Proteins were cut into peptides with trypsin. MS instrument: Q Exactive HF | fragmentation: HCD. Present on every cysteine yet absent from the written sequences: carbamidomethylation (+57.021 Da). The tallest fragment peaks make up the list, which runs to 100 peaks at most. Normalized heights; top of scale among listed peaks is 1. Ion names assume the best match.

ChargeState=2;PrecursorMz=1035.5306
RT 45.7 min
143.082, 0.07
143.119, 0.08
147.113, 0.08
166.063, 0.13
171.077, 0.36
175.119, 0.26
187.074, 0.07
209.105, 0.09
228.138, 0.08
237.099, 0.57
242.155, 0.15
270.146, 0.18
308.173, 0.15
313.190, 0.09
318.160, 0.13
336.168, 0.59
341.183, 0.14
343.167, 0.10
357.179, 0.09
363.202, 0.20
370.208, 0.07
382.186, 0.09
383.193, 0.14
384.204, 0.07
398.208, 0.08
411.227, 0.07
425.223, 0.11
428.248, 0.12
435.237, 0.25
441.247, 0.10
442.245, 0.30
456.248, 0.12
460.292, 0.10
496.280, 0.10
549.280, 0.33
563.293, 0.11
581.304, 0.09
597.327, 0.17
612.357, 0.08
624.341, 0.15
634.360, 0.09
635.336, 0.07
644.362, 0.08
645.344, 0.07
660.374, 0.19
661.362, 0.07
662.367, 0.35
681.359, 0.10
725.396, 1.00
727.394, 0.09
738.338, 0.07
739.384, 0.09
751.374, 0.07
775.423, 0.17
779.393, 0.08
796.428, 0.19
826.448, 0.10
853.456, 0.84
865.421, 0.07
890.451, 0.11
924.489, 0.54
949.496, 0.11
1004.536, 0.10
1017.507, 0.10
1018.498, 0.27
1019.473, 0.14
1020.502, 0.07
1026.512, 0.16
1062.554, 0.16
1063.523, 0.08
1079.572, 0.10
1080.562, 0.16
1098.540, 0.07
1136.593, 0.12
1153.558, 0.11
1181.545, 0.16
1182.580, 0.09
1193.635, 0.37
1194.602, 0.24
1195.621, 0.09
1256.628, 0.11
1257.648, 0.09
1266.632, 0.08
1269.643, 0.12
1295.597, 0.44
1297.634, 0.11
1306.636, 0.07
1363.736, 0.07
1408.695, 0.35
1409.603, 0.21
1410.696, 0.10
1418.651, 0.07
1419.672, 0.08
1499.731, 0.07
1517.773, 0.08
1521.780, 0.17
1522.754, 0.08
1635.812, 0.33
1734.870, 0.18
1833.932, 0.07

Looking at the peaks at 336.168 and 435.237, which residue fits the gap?
Gap of 99.069 observed, consistent with residue mass 99.068 for valine (V).

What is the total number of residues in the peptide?
Number of residues: 18.

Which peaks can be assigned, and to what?
175.119: y1
460.292: y4
660.374: y6
1018.498: y9
1181.545: y10
1295.597: y11
1408.695: y12
1521.780: y13
1635.812: y14
1734.870: y15
1833.932: y16
166.063: b1
237.099: b2
336.168: b3
435.237: b4
549.280: b5
662.367: b6
1410.696: b12
318.160: b3-H2O
644.362: b6-H2O
645.344: b6-NH3
209.105: a2
308.173: a3
1026.512: p-H2O 2+
313.190: internal VVN

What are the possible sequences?
1. [Formyl]-HAVVNLINYQDDAELATR (probable)

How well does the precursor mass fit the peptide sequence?
The expected m/z is 1035.5162, making the error +13.9 ppm.